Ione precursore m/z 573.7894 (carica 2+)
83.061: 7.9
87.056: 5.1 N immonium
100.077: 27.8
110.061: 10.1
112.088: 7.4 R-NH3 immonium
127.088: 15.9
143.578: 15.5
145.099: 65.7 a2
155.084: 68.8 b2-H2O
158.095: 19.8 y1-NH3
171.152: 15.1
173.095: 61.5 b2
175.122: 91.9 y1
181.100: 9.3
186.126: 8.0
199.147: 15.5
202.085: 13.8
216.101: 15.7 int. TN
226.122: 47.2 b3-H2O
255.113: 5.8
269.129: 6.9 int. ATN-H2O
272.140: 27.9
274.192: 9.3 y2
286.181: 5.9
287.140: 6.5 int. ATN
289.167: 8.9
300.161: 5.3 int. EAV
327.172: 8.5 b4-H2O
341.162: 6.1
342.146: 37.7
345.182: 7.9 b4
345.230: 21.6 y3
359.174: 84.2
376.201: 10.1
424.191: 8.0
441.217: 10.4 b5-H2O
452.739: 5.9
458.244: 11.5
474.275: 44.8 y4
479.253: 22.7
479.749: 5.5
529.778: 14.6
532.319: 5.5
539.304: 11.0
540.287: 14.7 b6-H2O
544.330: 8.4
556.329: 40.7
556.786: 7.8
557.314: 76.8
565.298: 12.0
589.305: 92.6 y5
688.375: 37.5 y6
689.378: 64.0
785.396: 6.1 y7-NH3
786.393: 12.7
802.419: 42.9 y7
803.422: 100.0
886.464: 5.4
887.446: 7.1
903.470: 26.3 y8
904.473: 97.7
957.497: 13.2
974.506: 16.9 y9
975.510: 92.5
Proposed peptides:
1. ATATNVDEAVR [0.99]
Calculated mass: 1145.5677 Da | Precursor mass error: -3.0 ppm

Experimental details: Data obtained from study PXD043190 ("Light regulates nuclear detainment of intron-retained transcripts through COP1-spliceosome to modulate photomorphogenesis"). Sample species: Arabidopsis thaliana. Sample conditions: genotype: DCS3 overexpression (HA tag); treatment: immunoprecipitation bait DCS3 (HA tag). Proteins were proteolysed with trypsin. Instrument = Orbitrap Fusion; fragmentation = HCD.